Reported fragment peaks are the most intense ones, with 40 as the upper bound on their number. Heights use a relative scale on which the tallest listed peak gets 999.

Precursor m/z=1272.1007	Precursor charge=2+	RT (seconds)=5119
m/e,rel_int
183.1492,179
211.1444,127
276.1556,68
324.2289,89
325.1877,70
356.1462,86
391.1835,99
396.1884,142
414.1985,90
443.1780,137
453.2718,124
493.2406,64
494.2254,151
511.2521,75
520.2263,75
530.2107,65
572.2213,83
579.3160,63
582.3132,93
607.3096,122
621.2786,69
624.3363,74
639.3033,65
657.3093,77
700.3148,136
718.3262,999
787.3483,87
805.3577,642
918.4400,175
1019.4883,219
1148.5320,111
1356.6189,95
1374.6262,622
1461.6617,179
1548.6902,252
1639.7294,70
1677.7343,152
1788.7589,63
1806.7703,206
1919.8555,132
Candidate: EGLNPILEESSPEETLSPTEDEK
Posterior probability: 99%
Mods: none | Chemical formula: C107H171N25O46 | Intensity explained: 96% | Observed mass: 2542.187 Da | Order taken from the database: E1-N4, P12-E13, E22-K23
Labelled peaks:
  276.1556 y2 +EK
  391.1835 y3 +D
  520.2263 y4 +E
  621.2786 y5 +T
  718.3262 y6 +P
  805.3577 y7 +S
  918.4400 y8 +L
  1019.4883 y9 +T
  1148.5320 y10 +E
  1374.6262 y12 +PE
  1461.6617 y13 +S
  1548.6902 y14 +S
  1677.7343 y15 +E
  1806.7703 y16 +E
  1919.8555 y17 +L
  414.1985 b4
  511.2521 b5 +P
  624.3363 b6 +I
  700.3148 y6-H2O
  787.3483 y7-H2O
  1356.6189 y12-H2O
  1788.7589 y16-H2O
  396.1884 b4-H2O
  493.2406 b5-H2O
  494.2254 b5-NH3
  607.3096 b6-NH3
  183.1492 int PI-CO
  211.1444 int PI
  324.2289 int PIL
  325.1877 int LNP
  356.1462 int PEE
  443.1780 int SPEE
  453.2718 int PILE
  572.2213 int PTEDE
  582.3132 int PILEE
  657.3093 int PEETLS

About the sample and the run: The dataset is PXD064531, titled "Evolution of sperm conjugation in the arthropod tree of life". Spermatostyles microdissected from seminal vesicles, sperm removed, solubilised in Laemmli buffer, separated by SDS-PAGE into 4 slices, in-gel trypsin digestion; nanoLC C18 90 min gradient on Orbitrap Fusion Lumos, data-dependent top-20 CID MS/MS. Proteins were proteolysed with trypsin. These spectra were measured on Orbitrap Fusion Lumos.